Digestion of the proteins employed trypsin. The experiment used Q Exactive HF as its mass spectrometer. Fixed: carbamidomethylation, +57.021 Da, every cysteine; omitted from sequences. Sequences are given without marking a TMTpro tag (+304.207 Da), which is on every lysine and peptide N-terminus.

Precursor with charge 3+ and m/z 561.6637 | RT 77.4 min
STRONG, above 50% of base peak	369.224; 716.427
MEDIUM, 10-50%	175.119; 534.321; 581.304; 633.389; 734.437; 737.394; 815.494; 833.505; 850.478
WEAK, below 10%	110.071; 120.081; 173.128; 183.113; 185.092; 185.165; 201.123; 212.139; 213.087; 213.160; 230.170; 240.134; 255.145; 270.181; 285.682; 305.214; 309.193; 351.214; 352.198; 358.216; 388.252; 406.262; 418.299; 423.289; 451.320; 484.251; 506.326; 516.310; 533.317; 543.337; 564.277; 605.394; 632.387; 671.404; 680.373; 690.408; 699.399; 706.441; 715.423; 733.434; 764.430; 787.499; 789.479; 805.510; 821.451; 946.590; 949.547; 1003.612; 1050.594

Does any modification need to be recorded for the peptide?
The answer is no.

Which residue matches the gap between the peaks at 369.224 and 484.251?
Between the peaks lies a gap of 115.027, matching aspartate (D), for which the residue mass is 115.027.

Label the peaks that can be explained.
369.224: y3; 716.427: b4-H2O; 734.437: b4; 534.321: b2; 633.389: b3; 737.394: y7; 581.304: y5; 833.505: b5; 175.119: y1; 815.494: b5-H2O; 850.478: y8; 1003.612: b7; 352.198: y3-NH3; 406.262: b1; 516.310: b2-H2O; 351.214: y3-H2O; 185.092: int(PD-CO); 949.547: y9; 183.113: int(VT-H2O); 605.394: a3; 213.087: int(PD); 173.128: int(VT-CO); 946.590: b6; 805.510: a5; 255.145: y2-NH3; 680.373: y6; 270.181: int(VLG); 1050.594: y10; 305.214: intact tag; 201.123: int(VT); 185.165: int(VL-CO); 213.160: int(VL); 706.441: a4; 484.251: y4; 564.277: y5-NH3; 506.326: a2

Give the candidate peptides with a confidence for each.
TQVTVLGVPDPPR 99%

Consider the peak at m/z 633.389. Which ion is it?
That's b3 at m/z 633.389, in other words the first 3 residues (TQV), charge 1+.

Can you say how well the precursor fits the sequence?
m/z calculated: 561.6635. Resulting error: +0.3 ppm.